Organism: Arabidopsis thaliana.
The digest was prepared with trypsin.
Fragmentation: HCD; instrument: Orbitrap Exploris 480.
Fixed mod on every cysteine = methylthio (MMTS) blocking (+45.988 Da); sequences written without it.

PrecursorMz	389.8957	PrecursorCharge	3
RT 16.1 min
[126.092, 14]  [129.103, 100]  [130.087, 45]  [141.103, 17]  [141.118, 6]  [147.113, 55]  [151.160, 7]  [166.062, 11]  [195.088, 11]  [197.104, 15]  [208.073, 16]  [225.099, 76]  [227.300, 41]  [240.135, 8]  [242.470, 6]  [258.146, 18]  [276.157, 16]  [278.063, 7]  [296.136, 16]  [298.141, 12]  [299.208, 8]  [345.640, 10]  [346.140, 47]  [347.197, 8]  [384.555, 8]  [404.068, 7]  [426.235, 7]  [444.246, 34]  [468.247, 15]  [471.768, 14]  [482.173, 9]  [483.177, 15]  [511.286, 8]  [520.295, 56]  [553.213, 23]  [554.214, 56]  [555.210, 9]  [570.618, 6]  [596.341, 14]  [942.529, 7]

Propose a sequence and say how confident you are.
KKEAPVAEAPK
Posterior probability: 0.85
Alternatives: none of these - 0.15

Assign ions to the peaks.
129.103 is b2^2, 130.087 is y1-NH3, 147.113 is y1, 258.146 is y5^2, 298.141 is internal EAP, 347.197 is y7-H2O^2, 426.235 is y4-H2O, 444.246 is y4, 468.247 is internal PVAEA, 511.286 is b10^2, 520.295 is y10^2, 596.341 is y6-H2O